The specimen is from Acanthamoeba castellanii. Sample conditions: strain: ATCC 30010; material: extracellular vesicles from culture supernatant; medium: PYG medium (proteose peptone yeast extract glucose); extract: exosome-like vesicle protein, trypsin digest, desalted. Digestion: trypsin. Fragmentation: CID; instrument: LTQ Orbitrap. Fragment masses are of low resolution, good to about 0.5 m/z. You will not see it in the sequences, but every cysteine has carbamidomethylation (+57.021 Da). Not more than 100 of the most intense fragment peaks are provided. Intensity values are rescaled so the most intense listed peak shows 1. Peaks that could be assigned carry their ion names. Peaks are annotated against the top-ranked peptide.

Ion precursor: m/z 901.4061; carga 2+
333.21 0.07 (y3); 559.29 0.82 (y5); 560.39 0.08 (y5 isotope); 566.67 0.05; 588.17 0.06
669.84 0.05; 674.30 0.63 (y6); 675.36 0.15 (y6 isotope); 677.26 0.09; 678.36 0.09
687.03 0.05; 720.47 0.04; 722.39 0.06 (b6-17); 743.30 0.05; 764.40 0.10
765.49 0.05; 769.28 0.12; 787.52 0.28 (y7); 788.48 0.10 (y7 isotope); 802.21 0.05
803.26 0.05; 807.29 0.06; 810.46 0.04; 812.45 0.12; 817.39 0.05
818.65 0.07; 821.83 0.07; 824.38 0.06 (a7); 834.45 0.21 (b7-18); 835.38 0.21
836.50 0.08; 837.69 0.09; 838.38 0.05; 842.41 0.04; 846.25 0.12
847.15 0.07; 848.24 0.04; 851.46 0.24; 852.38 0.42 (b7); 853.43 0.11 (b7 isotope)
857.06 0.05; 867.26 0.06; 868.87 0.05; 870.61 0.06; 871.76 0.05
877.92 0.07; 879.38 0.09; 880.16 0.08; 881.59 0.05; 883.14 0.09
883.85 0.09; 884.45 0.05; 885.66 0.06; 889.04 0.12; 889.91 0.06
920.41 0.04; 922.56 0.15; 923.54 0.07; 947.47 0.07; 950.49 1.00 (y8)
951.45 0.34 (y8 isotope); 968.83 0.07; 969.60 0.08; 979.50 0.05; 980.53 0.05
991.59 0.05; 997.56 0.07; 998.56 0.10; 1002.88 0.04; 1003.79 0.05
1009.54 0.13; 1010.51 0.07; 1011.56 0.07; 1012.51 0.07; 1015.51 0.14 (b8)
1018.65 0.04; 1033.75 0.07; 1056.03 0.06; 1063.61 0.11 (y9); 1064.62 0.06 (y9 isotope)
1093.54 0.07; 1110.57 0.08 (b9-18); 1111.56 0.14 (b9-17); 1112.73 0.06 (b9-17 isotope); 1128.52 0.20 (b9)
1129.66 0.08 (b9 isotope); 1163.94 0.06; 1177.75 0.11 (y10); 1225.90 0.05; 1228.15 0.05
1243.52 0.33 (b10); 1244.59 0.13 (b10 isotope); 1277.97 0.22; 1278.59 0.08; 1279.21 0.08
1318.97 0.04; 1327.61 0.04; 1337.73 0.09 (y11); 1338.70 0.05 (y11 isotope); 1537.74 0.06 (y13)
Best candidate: TYAECNIYLDPESAR
Confidence in the match: very strong, 99%
Mods: only the fixed ones
Precursor mass error: -0.7 ppm
Bond coverage: 9 of 14
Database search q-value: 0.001
Protein match: Inosineuridine preferring nucleoside hydrolase family protein (ACA1_391430, L8GQ41)
Peptide ends: one end was not made by the enzyme